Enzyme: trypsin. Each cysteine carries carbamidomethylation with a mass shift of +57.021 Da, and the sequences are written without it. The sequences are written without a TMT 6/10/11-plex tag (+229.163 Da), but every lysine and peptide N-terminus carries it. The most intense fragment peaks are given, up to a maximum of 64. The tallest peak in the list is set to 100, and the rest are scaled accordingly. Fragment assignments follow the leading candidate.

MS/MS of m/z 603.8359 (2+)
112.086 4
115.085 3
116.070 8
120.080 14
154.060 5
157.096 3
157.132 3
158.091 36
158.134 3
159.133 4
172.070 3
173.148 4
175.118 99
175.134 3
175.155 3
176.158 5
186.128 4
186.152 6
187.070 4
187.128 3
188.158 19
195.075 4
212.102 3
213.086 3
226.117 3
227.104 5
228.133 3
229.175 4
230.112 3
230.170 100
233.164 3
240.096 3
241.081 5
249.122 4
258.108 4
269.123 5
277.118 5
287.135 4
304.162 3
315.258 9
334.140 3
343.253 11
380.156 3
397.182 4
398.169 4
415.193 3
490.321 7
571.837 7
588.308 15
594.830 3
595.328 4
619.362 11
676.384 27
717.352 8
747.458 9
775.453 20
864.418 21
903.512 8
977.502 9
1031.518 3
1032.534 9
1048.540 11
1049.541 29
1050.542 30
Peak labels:
112.086: immonium R-NH3
120.080: immonium F
157.096: int(GV)
158.091: y1-NH3
175.118: y1
187.070: int(EG)
228.133: int(VQ)
230.112: int(QE-CO)
230.170: cleaved tag
240.096: int(QE-H2O)
249.122: int(FE-CO)
258.108: int(QE)
277.118: int(FE)
287.135: y2-NH3
304.162: y2
315.258: a1
334.140: int(FEG)
343.253: b1
415.193: y3-NH3
490.321: b2
588.308: y5
594.830: precursor-H2O++
595.328: precursor-NH3++
619.362: b3
676.384: b4
717.352: y6
747.458: a5
775.453: b5
864.418: y7
903.512: b6
Possible sequences:
1. LFEGVQER: 99%
Mods: only the fixed ones | Chemical formula: C51[13C]4H88N13[15N]O16 | Precursor error: -2.9 ppm | Share of listed intensity explained: 67% | Bond coverage: 7 of 7 | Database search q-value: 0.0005